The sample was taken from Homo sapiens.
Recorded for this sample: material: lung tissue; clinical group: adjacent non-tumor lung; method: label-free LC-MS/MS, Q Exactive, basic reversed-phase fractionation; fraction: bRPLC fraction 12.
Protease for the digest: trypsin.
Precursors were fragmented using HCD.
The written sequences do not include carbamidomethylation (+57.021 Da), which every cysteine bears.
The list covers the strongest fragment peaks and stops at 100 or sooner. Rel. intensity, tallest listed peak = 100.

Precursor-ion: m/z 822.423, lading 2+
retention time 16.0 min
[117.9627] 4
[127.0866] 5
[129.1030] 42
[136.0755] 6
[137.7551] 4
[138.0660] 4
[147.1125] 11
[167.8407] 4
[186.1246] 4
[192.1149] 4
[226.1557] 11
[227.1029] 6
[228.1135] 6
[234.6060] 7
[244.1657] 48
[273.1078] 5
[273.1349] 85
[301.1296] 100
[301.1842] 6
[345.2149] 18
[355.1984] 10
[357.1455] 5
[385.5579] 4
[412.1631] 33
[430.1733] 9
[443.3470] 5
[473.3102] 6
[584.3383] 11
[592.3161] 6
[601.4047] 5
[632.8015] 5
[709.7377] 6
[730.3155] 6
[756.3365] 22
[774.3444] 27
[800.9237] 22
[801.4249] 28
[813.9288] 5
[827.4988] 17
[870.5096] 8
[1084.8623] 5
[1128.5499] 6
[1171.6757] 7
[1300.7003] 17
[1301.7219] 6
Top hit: [Carbamyl]-HYEGSTVPEKKTPK
Posterior probability: 0.55
Lower-ranked matches: HYEGSTVPEK[Carbamyl]KTPK (0.35)
The fragments leave the site open.
Measured neutral mass: 1642.831 Da
Fragment matches, assuming the first: 244.1657 y2, 129.1030 y1-H2O, 345.2149 y3, 827.4988 y7, 1300.7003 y12, 147.1125 y1, 584.3383 PEKKT internal, 226.1557 y2-H2O, 355.1984 PEK internal, 1171.6757 y11, 136.0755 imm(Y), 473.3102 y4, 601.4047 y5